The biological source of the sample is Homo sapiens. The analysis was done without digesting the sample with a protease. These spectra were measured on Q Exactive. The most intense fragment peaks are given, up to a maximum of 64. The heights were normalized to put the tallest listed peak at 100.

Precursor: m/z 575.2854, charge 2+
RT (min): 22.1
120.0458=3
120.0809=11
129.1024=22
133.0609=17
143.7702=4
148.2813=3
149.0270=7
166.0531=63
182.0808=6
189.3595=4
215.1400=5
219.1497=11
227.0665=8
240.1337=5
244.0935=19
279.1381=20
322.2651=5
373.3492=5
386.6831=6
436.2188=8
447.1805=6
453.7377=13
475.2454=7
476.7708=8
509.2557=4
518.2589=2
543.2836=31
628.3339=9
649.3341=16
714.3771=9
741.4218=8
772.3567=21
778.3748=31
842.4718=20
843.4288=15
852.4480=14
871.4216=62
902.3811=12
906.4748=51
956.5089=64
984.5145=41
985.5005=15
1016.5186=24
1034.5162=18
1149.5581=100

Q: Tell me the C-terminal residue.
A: Methionine (M).

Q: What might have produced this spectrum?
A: DQKERDVIM[Oxidation] [very high, 99%]

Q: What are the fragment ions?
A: 166.0531 (y1), 215.1400 (y2-CH4SO), 227.0665 (b2-NH3), 244.0935 (b2), 279.1381 (y2), 386.6831 (b6²⁺), 436.2188 (b7²⁺), 453.7377 (y7²⁺), 509.2557 (y8-NH3²⁺), 543.2836 (prec-CH4SO²⁺), 649.3341 (y5), 714.3771 (y6-CH4SO), 772.3567 (b6), 778.3748 (y6), 842.4718 (y7-CH4SO), 843.4288 (a7), 871.4216 (b7), 906.4748 (y7), 984.5145 (b8), 1016.5186 (y8-H2O), 1034.5162 (y8), 1149.5581 (prec)

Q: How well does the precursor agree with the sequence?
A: The theoretical value, m/z 575.2821, yields a relative error of +5.8 ppm.